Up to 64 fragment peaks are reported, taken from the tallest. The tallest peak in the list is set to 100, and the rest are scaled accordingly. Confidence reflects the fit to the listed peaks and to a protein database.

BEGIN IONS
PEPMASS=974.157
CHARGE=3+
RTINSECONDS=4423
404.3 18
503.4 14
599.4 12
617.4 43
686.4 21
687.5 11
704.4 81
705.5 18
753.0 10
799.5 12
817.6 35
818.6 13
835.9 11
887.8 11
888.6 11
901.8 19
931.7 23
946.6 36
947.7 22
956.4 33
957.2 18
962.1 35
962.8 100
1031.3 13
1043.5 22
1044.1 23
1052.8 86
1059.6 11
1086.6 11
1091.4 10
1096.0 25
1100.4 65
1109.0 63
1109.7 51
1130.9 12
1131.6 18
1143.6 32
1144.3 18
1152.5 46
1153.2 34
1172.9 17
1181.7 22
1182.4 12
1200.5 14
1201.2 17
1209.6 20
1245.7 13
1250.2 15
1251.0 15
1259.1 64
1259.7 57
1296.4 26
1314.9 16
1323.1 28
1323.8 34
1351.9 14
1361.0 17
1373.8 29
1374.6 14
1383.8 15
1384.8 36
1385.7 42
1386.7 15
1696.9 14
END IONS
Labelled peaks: y3 +QTR (404.3) | y4 +V (503.4) | y5 +N (617.4) | y6 +S (704.4) | y7 +I (817.6) | y8 +E (946.6) | y9 +L (1059.6) | y18^2+ (1031.3) | y19^2+ +E (1096.0) | y21^2+ +TA (1181.7) | y22^2+ +Q (1245.7) | y23^2+ +T (1296.4) | y24^2+ +E (1361.0) | b17^2+ (931.7) | b19^2+ +LE (1052.8) | b20^2+ +I (1109.0) | b21^2+ +S (1152.5) | b22^2+ +N (1209.6) | b23^2+ +V (1259.1) | b24^2+ +Q (1323.1) | b25^2+ +T (1373.8) | y5-18 (599.4) | y6-18 (686.4) | y7-18 (799.5) | y21-18^2+ (1172.9) | y24-18^2+ (1351.9) | b20-18^2+ (1100.4) | b21-18^2+ (1143.6) | b23-18^2+ (1250.2) | y6-18 iso1 (687.5) | y6 iso1 (705.5) | y7 iso1 (818.6) | y8 iso1 (947.7)
Best candidate: SLETQTAEVENTISRDSLEISNVQTR
Estimated confidence: secure
Close rivals: none
PTMs: none; Elemental formula: C119H202N36O49; Bond coverage: 15 of 25; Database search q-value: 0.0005; Measured neutral mass: 2919.449 Da; Order not fixed by the main ion series: S1-L2, T6-A7, V9-S17

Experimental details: Source species: Magallana gigas. Recorded for this sample: material: gill mitochondria. The enzyme used for digestion was trypsin. Fragmentation mode: CID. Expect fragment mass errors of up to 0.5 m/z.